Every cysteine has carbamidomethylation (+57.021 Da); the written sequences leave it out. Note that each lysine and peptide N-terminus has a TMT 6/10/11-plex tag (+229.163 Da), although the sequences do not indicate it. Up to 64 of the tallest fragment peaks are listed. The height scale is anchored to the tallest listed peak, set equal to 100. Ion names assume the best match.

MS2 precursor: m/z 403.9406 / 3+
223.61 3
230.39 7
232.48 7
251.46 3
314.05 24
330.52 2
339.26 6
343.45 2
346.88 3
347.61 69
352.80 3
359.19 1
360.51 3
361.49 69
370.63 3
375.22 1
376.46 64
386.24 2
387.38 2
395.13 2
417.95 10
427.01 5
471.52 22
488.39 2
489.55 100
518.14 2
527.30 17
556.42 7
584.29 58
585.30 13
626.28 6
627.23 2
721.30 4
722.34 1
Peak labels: y1 at 376.46, y2 at 489.55, y3 at 626.28, y3²⁺ at 314.05, y4²⁺ at 370.63, y5²⁺ at 427.01, b4 at 584.29, b5 at 721.30, b5²⁺ at 361.49, b6²⁺ at 417.95, b3 or y2-H2O at 471.52, b4 isotope at 585.30, y3 isotope at 627.23, b5 isotope at 722.34
Match: GALLHLK (prob. 98%)
Formula: C51[13C]8H102N12[15N]2O12
Matched intensity: 73%
Bonds covered: 5 of 6
Species: Homo sapiens
Neutral mass: 1208.800 Da
Termini: one end was not made by the enzyme

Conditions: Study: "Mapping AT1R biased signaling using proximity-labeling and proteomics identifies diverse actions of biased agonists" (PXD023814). Source organism: Homo sapiens. The sample: material: cells (streptavidin-enriched proximity-labeled proteins); genotype: doxycycline-inducible AT1R-APEX overexpression; extract: biotin-streptavidin enrichment; method: TMT multiplexed labeling, Orbitrap. Digestion: trypsin. Fragmentation was carried out by CID. The fragment scans are low resolution (about ±0.5 m/z).